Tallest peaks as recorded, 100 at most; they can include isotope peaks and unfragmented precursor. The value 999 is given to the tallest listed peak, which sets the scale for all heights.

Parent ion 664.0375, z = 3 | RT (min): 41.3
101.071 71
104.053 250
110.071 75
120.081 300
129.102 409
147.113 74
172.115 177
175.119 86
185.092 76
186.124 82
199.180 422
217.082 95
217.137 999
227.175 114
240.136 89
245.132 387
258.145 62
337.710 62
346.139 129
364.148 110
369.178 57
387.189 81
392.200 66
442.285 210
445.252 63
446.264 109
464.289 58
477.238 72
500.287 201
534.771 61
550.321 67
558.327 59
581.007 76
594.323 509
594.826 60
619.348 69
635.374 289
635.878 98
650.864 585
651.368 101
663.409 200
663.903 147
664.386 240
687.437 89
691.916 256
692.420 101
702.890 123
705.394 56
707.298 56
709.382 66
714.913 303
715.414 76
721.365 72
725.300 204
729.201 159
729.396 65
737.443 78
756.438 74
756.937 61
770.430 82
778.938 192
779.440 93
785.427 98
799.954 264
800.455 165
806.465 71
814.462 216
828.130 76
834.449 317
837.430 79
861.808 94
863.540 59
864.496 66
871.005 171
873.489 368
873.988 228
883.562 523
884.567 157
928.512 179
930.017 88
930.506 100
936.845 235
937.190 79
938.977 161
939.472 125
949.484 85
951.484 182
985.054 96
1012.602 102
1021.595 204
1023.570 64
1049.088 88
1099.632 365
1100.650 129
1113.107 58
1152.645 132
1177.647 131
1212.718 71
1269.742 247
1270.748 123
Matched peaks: 104.053 (imm M) | 120.081 (imm F) | 129.102 (y1-H2O) | 147.113 (y1) | 217.137 (a2) | 245.132 (b2) | 258.145 (y2-H2O) | 346.139 (internal FSE-H2O) | 364.148 (internal FSE) | 387.189 (internal SELG) | 392.200 (b3) | 442.285 (y8^2+) | 446.264 (y4) | 477.238 (internal LFSE) | 550.321 (y10^2+) | 635.374 (y12^2+) | 635.878 (y12^2+ iso1) | 687.437 (y6) | 691.916 (y13^2+) | 692.420 (y13^2+ iso1) | 721.365 (b6) | 756.438 (y14^2+) | 756.937 (y14^2+ iso1) | 799.954 (y15^2+) | 800.455 (y15^2+ iso1) | 873.489 (y16^2+) | 873.988 (y16^2+ iso1) | 883.562 (y8) | 884.567 (y8 iso1) | 1012.602 (y9) | 1099.632 (y10) | 1212.718 (y11) | 1269.742 (y12) | 1270.748 (y12 iso1)
Leading candidate: MLFSELGLSEPVLKAVEK
Confidence: 99%
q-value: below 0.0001; Neutral mass: 1989.091 Da; Residues the ladder does not order: M1-L2, P11-V12, L13-K14, A15-E17

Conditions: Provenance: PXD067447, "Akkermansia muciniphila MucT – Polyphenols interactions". Sample species: Akkermansia muciniphila ATCC BAA-835. The proteins were cleaved with trypsin. The measurements used Orbitrap Exploris 480 as the mass spectrometer and HCD for fragmentation.